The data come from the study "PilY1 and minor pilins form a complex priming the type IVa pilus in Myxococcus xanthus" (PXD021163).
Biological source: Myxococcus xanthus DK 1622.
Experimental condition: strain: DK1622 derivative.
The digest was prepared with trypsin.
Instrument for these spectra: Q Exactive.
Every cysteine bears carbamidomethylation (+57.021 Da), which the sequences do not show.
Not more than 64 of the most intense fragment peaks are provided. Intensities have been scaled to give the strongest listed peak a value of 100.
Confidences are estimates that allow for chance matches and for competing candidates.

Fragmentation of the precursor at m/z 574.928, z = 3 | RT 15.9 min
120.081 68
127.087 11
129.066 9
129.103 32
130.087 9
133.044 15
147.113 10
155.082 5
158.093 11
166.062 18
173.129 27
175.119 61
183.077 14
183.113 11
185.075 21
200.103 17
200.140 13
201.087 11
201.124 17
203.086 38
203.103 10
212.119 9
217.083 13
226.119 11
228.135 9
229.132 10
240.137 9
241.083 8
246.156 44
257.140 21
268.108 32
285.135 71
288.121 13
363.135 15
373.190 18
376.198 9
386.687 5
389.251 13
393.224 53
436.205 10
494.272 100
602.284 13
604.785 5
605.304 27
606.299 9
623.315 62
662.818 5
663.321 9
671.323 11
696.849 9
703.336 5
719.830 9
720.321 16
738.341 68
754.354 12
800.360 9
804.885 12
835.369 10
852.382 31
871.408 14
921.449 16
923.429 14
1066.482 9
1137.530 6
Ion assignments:
ion	m/z
y1 +R	175.119
y2 +A	246.156
y3 +F	393.224
y4 +T	494.272
y5 +E	623.315
y6 +D	738.341
y7 +N	852.382
y8 +A	923.429
y12++	719.830
b2 +FH	285.135
b5 +KEE	671.323
b6 +E	800.360
b7++ +A	436.205
y1-NH3	158.093
y2-NH3	229.132
y3-NH3	376.198
y5-H2O	605.304
y6-H2O	720.321
y7-NH3	835.369
a2	257.140
EA-H2O internal	183.077
EA internal	201.087
immonium F	120.081
Best match: FHKEEEANDETFAR [firm, 99%]
PTMs: none | Share of listed intensity explained: 58% | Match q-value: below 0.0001 | Source protein: Phosphoglycerate kinase (pgk, Q1D8J0) | Position in protein: 119-132 | Species: Myxococcus xanthus